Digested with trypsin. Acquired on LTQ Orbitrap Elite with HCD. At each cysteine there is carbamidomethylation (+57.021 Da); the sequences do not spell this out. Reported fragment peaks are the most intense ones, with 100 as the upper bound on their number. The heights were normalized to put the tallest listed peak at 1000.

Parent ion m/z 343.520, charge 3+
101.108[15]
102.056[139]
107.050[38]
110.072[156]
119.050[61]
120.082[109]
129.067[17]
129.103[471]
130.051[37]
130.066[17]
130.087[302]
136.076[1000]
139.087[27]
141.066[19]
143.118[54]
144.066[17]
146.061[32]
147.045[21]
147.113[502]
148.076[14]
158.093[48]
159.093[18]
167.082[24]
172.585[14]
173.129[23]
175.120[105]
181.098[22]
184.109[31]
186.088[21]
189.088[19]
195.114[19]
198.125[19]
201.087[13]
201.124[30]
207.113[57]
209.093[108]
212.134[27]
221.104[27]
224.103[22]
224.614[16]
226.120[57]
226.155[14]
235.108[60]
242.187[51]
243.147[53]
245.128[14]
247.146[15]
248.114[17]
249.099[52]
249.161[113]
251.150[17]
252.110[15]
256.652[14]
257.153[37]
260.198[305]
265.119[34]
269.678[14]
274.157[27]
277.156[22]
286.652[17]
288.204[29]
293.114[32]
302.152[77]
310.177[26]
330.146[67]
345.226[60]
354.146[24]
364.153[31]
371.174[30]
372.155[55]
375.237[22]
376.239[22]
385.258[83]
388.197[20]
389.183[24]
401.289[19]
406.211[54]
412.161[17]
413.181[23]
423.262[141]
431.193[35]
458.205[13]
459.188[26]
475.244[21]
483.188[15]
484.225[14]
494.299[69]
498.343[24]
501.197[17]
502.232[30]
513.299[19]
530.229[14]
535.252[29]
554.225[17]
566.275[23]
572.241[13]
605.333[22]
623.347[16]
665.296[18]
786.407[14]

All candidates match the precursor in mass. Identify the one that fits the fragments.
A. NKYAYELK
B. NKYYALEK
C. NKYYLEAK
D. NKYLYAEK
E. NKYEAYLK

NKYEAYLK (E).

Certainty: near certain, 99%
Assigned peaks: 101.108 immonium K, 102.056 immonium E, 129.103 y1-H2O, 130.087 y1-NH3, 136.076 immonium Y, 147.113 y1, 201.087 EA internal, 207.113 AY-CO internal, 212.134 y3++, 226.120 b2-NH3, 235.108 AY internal, 242.187 y2-H2O, 243.147 b2, 249.161 YL-CO internal, 260.198 y2, 265.119 YE-CO internal, 277.156 YL internal, 293.114 YE internal, 364.153 YEA internal, 388.197 b3-H2O, 389.183 b3-NH3, 406.211 b3, 423.262 y3, 494.299 y4, 535.252 b4, 605.333 y5-H2O, 623.347 y5, 786.407 y6